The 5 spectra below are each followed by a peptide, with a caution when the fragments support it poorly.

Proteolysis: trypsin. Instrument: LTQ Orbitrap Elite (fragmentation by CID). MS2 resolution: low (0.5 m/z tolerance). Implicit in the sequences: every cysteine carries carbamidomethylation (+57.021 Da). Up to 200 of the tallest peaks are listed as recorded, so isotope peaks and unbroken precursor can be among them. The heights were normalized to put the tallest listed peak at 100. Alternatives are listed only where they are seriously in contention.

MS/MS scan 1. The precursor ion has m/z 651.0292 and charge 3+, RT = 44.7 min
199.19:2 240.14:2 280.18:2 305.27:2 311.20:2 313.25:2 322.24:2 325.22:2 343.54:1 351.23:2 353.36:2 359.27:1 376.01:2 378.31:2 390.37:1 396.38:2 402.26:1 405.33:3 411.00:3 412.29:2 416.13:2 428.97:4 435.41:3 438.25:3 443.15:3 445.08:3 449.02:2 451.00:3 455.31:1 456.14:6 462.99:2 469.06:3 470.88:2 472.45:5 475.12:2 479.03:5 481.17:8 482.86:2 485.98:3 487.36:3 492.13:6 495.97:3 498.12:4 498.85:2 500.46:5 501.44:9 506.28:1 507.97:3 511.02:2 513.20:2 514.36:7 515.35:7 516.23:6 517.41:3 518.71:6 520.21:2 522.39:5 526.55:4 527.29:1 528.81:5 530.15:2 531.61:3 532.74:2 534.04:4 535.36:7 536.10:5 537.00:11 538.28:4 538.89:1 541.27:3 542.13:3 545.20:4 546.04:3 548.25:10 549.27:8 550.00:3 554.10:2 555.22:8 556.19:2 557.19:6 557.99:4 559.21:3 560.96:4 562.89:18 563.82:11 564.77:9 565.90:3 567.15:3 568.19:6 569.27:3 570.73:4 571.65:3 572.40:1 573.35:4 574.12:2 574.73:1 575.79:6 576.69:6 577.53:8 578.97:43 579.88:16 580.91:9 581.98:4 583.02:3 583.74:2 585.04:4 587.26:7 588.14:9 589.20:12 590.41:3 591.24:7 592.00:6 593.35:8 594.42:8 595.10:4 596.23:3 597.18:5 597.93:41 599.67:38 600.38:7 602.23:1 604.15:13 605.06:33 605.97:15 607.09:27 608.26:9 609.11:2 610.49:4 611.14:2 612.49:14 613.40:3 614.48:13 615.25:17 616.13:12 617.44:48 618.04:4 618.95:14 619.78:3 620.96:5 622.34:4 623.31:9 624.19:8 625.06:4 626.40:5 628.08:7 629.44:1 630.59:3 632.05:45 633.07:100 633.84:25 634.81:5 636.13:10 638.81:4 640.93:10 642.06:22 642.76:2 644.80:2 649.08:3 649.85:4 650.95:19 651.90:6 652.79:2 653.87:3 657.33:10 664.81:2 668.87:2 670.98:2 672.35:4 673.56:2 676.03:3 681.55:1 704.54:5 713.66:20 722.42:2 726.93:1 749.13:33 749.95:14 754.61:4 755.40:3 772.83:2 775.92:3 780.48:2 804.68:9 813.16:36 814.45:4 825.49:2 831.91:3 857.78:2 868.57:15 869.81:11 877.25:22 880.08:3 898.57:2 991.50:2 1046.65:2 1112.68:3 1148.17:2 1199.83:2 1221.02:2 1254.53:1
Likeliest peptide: TPQQALDAAVQRGDVLLR - 99%
Mods: none
Precursor error: +0.6 ppm
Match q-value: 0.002
Ions assigned: 617.44: y17+++ | 599.67: y11++ | 813.16: y15++ | 749.13: y14++ | 877.25: y16++ | 713.66: y13++ | 615.25: y5 | 657.33: y12++ | 672.35: y6 | 825.49: b8

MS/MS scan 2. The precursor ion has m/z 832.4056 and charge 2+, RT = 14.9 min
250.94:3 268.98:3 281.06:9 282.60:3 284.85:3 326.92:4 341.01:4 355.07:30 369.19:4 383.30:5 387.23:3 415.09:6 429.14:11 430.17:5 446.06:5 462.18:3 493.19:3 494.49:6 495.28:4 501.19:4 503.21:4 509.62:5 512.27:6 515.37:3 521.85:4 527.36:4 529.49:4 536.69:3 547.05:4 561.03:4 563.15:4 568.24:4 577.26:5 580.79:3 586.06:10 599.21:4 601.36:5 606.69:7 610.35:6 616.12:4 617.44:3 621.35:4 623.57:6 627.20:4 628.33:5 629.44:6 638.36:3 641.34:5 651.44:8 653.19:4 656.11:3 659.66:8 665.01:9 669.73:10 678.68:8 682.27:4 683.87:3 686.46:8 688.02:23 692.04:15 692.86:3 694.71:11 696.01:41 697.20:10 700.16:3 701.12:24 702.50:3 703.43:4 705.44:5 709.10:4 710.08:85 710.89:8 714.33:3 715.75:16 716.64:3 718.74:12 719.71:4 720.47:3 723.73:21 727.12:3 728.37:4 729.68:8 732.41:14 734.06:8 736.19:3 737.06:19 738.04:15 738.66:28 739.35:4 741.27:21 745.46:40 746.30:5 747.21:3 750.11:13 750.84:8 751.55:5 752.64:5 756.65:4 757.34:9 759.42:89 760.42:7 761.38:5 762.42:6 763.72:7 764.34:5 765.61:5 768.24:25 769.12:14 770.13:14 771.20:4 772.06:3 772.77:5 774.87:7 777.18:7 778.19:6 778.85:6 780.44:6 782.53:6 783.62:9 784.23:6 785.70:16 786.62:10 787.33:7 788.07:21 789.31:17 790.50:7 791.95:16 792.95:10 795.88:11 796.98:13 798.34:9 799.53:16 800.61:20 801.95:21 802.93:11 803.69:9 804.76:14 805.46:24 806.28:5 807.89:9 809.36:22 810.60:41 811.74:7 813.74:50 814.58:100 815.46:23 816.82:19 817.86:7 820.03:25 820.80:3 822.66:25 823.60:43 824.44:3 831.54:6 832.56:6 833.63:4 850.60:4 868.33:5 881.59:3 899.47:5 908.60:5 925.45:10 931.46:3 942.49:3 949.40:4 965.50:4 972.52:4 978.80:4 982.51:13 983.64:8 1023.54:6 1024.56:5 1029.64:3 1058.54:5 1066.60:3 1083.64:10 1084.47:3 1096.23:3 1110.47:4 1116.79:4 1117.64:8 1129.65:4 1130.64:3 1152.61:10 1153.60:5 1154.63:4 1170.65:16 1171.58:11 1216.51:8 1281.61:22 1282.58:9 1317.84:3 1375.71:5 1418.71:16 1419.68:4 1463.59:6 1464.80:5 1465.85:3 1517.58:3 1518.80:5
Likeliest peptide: TSTGFSTGGAREEHVK - 99%
Mods: none
Precursor error: +0.3 ppm
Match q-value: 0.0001
Ions assigned: 759.42: b15++ | 710.08: b14++ | 823.60: prec-H2O++ | 738.66: y14++ | 688.02: y13++ | 1281.61: b13 | 1418.71: b14 | 1170.65: y11 | 982.51: y9 | 1171.58: y11 M+1 | 925.45: y8 | 1152.61: b12 | 1083.64: y10 | 586.06: y11++ | 1282.58: b13 M+1 | 659.66: y12++ | 983.64: y9 M+1 | 512.27: y4 | 1023.54: b11 | 383.30: y3 | 868.33: y7 | 641.34: y5 | 1024.56: b11 M+1 | 739.35: b8 | 563.15: b6-H2O | 682.27: b7 | 1419.68: b14 M+1 | 1084.47: y10 M+1

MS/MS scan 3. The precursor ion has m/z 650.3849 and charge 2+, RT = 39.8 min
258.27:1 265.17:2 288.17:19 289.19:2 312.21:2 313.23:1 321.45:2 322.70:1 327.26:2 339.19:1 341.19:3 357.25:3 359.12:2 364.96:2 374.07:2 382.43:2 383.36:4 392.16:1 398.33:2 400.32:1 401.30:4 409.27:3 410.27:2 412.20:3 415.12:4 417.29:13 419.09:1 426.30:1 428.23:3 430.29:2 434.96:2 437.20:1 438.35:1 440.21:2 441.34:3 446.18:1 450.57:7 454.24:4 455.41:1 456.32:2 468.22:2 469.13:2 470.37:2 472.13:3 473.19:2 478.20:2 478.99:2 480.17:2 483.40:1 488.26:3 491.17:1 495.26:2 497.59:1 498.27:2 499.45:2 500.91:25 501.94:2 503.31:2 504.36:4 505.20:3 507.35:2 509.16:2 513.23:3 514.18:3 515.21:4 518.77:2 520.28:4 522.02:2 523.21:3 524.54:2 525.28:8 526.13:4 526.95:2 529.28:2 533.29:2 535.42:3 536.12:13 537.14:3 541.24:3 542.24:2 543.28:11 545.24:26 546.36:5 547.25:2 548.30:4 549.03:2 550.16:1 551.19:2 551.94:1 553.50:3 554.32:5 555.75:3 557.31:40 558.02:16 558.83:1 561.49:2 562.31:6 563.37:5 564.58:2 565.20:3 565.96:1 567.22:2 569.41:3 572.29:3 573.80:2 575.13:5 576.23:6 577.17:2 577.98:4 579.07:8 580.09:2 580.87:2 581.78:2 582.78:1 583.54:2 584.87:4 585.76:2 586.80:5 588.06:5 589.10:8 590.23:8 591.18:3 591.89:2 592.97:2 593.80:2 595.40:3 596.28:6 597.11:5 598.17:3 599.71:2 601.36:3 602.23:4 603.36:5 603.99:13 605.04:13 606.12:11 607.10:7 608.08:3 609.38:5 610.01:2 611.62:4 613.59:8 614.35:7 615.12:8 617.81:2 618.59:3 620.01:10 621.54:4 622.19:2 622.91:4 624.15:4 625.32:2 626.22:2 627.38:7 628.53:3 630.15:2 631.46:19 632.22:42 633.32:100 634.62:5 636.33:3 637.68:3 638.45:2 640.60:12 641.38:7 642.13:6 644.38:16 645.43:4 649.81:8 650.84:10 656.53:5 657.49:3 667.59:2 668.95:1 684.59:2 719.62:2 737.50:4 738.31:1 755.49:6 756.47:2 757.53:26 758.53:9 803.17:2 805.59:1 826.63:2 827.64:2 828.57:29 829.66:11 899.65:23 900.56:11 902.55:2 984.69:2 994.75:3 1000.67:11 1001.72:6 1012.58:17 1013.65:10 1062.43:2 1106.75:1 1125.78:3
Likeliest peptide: ADITAALVKELR - 99%
Mods: none
Precursor error: -0.4 ppm
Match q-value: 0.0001
Ions assigned: 557.31: y10++ | 828.57: y7 | 757.53: y6 | 545.24: y4 | 500.91: y9++ | 899.65: y8 | 288.17: y2 | 1012.58: b10 | 644.38: y5 | 417.29: y3 | 829.66: y7 M+1 | 900.56: y8 M+1 | 543.28: b6 | 1000.67: y9 | 1013.65: b10 M+1 | 758.53: y6 M+1 | 525.28: b6-H2O | 627.38: y5-NH3 | 1001.72: y9 M+1 | 755.49: b8 | 546.36: y4 M+1 | 454.24: b5-H2O | 401.30: b4 | 645.43: y5 M+1 | 526.13: b6-H2O M+1 | 628.53: y5-NH3 M+1 | 756.47: b8 M+1 | 455.41: b5-H2O M+1

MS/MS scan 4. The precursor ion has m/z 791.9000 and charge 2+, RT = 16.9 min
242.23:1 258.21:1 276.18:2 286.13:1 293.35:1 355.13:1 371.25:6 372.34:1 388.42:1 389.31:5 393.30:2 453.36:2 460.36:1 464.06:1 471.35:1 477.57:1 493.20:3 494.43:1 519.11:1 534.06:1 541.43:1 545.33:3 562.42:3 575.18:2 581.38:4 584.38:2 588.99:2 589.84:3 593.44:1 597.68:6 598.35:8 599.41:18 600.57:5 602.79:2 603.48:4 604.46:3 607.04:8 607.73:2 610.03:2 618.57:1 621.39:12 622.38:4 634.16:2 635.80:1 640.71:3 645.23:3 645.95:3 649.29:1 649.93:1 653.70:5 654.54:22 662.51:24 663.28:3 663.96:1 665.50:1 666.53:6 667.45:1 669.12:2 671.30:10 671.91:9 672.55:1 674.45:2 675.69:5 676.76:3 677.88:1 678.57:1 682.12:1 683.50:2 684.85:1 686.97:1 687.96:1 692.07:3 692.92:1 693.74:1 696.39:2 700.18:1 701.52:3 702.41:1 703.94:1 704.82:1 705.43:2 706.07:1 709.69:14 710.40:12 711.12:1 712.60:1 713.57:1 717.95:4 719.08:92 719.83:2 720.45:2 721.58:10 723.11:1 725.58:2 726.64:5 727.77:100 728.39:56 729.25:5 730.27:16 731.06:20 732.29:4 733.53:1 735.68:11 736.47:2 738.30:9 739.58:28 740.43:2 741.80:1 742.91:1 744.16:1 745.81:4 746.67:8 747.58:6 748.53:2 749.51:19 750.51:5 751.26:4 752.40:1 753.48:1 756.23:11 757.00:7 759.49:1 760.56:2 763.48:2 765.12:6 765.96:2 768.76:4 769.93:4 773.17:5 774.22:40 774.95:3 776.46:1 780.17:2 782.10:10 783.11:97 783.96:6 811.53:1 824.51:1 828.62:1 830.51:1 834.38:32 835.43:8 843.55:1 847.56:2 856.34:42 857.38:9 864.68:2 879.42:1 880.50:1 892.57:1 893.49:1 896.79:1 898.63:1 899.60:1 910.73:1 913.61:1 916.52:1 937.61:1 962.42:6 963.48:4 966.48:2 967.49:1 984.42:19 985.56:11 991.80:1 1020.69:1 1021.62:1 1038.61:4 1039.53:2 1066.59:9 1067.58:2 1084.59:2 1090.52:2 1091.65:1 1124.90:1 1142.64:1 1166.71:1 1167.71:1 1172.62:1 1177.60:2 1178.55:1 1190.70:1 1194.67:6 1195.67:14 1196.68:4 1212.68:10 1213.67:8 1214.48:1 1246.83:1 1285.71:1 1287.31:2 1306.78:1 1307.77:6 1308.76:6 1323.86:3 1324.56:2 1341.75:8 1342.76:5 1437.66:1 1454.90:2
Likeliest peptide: none found

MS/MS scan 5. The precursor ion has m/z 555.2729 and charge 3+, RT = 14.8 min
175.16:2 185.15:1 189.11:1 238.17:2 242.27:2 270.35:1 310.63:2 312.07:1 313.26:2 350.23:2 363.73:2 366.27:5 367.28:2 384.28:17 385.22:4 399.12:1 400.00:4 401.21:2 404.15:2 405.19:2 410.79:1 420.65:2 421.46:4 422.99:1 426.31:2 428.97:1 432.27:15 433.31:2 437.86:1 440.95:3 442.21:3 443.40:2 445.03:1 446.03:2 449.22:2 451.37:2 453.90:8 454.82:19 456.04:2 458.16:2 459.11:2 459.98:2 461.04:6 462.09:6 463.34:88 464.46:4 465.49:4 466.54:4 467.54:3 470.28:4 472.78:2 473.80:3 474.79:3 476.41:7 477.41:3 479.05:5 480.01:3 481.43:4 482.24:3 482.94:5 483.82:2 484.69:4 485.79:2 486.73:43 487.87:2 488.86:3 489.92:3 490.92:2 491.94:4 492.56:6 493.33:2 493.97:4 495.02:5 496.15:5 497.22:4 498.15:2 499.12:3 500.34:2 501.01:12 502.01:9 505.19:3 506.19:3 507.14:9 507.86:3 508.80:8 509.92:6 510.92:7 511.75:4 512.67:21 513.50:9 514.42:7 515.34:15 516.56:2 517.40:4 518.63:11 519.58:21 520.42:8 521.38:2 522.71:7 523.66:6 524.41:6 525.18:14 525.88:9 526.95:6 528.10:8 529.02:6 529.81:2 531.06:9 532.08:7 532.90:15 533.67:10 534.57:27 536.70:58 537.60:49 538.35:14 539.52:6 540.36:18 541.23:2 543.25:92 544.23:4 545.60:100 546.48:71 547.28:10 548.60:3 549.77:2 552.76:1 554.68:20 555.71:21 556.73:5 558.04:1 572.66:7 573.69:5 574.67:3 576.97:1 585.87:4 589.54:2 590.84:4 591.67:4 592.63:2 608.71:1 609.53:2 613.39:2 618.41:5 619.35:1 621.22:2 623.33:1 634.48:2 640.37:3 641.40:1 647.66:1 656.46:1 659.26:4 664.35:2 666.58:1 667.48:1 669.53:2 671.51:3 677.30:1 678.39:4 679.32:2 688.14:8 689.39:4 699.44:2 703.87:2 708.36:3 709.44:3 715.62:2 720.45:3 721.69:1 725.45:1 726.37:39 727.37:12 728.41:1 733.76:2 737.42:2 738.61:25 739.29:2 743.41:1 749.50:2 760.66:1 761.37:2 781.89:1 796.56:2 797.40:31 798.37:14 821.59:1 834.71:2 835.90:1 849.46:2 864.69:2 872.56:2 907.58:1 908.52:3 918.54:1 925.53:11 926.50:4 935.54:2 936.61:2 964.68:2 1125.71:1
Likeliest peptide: TSTGFSTGGAREEHVK - 98%
Mods: none
Precursor error: +0.4 ppm
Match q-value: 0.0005
Ions assigned: 463.34: y8++ | 797.40: y6 | 738.61: y14++ | 512.67: b11++ | 798.37: y6 M+1 | 925.53: y8 | 926.50: y8 M+1